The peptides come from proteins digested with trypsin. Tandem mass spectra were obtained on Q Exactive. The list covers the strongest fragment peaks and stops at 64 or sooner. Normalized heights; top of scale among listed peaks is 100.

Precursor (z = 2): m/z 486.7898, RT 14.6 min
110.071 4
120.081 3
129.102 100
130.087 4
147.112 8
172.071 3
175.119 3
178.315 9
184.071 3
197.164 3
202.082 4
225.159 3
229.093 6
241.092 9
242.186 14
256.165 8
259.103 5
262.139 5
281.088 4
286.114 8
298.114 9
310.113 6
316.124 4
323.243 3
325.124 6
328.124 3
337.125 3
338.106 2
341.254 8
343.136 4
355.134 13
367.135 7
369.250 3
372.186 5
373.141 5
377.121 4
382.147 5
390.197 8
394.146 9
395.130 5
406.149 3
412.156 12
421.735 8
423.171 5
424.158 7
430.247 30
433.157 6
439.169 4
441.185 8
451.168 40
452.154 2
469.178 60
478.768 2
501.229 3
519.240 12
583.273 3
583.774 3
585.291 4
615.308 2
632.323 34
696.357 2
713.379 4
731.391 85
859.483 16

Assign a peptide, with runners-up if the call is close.
IKVLEQDK 99%

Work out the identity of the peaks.
y1-H2O 129.102, y1-NH3 130.087, y1 147.112, b2-NH3 225.159, b2 242.186, y2 262.139, b3-H2O 323.243, b3 341.254, y3-H2O 372.186, y3 390.197, y7-NH3++ 421.735, y7++ 430.247, y4-H2O 501.229, y4 519.240, y5 632.323, y6-H2O 713.379, y6 731.391, y7 859.483

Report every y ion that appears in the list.
y1, y2, y3, y4, y5, y6 and y7.